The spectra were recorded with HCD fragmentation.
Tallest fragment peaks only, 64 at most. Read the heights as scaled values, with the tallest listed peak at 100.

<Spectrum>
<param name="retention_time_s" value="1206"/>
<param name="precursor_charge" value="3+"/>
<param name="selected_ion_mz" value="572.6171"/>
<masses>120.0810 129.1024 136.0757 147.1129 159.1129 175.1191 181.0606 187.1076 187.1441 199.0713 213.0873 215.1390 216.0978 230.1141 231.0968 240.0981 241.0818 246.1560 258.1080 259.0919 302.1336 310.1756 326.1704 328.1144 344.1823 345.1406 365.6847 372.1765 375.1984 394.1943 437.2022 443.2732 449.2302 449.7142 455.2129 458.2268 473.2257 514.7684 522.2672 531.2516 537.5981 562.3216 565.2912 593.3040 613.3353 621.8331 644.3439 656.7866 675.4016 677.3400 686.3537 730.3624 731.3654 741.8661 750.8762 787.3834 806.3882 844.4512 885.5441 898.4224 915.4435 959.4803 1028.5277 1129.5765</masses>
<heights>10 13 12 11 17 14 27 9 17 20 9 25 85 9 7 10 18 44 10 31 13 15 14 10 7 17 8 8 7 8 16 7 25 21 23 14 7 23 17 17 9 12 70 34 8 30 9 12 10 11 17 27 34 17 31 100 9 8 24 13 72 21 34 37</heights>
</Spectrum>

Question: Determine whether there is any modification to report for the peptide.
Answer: No, none.

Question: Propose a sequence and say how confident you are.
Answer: SQEEITLQGHAFEAR (very high)

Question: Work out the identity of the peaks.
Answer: 787.3834 y7+, 216.0978 b2+, 915.4435 y8+, 565.2912 y10++, 246.1560 y2+, 1129.5765 y10+, 1028.5277 y9+, 593.3040 y5+, 259.0919 internal-EE, 750.8762 y13++, 621.8331 y11++, 730.3624 y6+, 215.1390 internal-IT, 514.7684 y9++, 449.7142 y8-NH3++, 199.0713 b2-NH3+, 241.0818 internal-EE-H2O, 522.2672 y4+, 686.3537 y12++, 741.8661 y13-H2O++, 345.1406 b3+, 187.1441 internal-IT-CO, 175.1191 y1+, 326.1704 internal-EIT-H2O, 458.2268 y8++, 898.4224 y8-NH3+, 258.1080 internal-QE, 240.0981 internal-QE-H2O, 120.0810 F immonium, 328.1144 b3-NH3+, 806.3882 y14-NH3++, 230.1141 internal-QE-CO, 394.1943 y7++, 365.6847 y6++, 372.1765 internal-EEI, 231.0968 internal-EE-CO, 473.2257 internal-EEIT, 344.1823 internal-EIT, 375.1984 y3+

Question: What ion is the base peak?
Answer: The ion y7+ accounts for m/z 787.3834: the last 7 residues (GHAFEAR), charge 1+.